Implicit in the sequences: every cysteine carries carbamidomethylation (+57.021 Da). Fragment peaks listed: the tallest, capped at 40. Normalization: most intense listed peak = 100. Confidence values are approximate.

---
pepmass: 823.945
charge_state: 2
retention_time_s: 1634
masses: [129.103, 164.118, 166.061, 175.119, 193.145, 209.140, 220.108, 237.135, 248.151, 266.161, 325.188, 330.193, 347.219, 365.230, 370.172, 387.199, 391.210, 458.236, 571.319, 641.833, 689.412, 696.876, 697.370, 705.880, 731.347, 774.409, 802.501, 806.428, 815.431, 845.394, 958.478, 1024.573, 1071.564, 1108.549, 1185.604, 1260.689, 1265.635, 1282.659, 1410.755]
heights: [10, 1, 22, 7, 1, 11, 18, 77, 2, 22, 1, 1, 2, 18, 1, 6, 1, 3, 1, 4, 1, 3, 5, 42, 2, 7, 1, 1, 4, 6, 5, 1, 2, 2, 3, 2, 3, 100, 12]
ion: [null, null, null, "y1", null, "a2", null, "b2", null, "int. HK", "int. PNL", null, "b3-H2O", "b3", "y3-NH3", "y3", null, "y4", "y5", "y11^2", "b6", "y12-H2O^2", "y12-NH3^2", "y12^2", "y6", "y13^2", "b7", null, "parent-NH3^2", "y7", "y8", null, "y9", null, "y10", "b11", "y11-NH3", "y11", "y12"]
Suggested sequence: VHKPNLINCLAPDR (0.99)
Chemical formula: C71H119N23O20S; Intensity explained: 85%; Protein: Outer membrane protein A (ompA, A0A6L9JDQ2); Protein's organism: Photorhabdus laumondii; Measured neutral mass: 1645.875 Da; Stretches of unproven order: P12-D13

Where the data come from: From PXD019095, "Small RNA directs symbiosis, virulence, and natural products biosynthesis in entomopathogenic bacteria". The sample material stems from Photorhabdus laumondii. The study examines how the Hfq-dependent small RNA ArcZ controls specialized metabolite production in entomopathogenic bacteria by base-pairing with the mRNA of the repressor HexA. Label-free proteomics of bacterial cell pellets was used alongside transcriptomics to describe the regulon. Enzyme used for proteolysis: trypsin. Data were collected on Q Exactive.